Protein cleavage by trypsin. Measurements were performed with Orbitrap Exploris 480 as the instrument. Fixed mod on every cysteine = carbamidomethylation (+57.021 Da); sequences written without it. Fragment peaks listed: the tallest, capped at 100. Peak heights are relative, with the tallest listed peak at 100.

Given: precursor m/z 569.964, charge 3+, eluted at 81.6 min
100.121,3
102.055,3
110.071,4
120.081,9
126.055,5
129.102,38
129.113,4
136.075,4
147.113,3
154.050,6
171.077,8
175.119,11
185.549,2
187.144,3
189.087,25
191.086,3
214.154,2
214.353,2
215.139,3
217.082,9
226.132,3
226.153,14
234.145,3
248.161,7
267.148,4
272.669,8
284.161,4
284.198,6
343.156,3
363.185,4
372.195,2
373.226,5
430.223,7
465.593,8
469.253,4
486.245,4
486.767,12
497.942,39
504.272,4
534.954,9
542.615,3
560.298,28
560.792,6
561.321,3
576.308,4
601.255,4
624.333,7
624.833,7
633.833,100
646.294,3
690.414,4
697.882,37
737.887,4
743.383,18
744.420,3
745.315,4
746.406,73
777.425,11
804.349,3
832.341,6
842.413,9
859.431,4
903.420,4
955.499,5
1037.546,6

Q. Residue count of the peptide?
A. It contains 14 residues.

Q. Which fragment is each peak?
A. y1 +R at 175.119, y4²⁺ +NRV at 272.669, y7 +GEE at 859.431, y7²⁺ at 430.223, y8²⁺ +L at 486.767, y9²⁺ +F at 560.298, y10²⁺ +F at 633.833, y11²⁺ +K at 697.882, y11³⁺ at 465.593, y12²⁺ +P at 746.406, y12³⁺ at 497.942, b2 +SE at 217.082, y7-NH3 at 842.413, y8-NH3 at 955.499, y10-H2O²⁺ at 624.833, y12-NH3²⁺ at 737.887, a2 at 189.087, int. PK at 226.153, int. PKF at 373.226, E immonium at 102.055, F immonium at 120.081, R immonium at 129.113

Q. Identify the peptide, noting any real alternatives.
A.
* SEPKFFLGEENRVR [confident]